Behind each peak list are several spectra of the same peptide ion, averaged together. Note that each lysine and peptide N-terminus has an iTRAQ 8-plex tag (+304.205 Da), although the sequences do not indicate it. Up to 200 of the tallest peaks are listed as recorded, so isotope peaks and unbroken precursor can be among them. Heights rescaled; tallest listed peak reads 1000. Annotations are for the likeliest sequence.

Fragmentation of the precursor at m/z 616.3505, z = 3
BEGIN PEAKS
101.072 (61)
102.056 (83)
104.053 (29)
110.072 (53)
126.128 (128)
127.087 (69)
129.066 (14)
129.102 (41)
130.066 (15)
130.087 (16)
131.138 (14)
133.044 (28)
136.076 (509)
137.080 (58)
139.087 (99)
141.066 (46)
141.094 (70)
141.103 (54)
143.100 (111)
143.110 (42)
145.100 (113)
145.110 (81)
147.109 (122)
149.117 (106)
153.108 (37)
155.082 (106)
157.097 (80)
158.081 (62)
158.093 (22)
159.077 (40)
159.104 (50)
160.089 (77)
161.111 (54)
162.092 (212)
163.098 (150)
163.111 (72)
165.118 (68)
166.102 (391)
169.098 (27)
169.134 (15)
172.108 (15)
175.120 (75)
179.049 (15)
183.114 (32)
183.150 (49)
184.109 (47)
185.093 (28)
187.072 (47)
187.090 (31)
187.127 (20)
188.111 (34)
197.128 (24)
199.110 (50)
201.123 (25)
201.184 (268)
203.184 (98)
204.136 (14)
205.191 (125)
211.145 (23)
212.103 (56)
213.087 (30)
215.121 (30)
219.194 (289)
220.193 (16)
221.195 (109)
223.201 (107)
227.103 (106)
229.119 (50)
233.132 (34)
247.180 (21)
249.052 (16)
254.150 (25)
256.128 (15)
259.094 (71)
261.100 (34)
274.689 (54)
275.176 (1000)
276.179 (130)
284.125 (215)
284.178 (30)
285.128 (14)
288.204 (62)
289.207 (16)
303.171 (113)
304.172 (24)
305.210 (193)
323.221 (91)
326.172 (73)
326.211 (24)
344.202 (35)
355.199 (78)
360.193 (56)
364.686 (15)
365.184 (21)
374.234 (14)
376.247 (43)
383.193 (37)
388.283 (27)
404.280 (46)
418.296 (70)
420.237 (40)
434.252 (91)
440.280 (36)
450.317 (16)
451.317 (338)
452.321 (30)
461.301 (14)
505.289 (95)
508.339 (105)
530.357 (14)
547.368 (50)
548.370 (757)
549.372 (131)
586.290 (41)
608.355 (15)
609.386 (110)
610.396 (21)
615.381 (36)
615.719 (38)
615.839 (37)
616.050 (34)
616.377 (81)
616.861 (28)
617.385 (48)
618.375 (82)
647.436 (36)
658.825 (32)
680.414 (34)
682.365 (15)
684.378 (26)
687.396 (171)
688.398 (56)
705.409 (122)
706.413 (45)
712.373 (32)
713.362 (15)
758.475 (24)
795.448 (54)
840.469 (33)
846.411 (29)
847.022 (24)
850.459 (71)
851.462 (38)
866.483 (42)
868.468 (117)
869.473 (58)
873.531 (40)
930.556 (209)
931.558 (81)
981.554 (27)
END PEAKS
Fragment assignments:
* 102.056 = E immonium
* 136.076 = Y immonium
* 137.080 = Y immonium iso1
* 305.210 = cleaved tag
* 434.252 = b1
* 451.317 = y1
* 452.321 = y1 iso1
* 505.289 = b2
* 508.339 = y2
* 609.386 = y3
* 610.396 = y3 iso1
* 618.375 = b3
* 680.414 = y4
* 687.396 = b4-H2O
* 688.398 = b4-H2O iso1
* 705.409 = b4
* 706.413 = b4 iso1
* 795.448 = y5
* 840.469 = a5
* 850.459 = b5-H2O
* 851.462 = b5-H2O iso1
* 866.483 = y6
* 868.468 = b5
* 869.473 = b5 iso1
* 981.554 = b6
Plausible peptides:
- EALSYLAN(deam)ATGK | secure
Modified residues: deamidation on N8
Elemental formula: C68[13C]14H135N19[15N]2O26
Taxon: Escherichia coli

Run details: Sampled organism(s): Escherichia coli. Peptide fragmentation: HCD.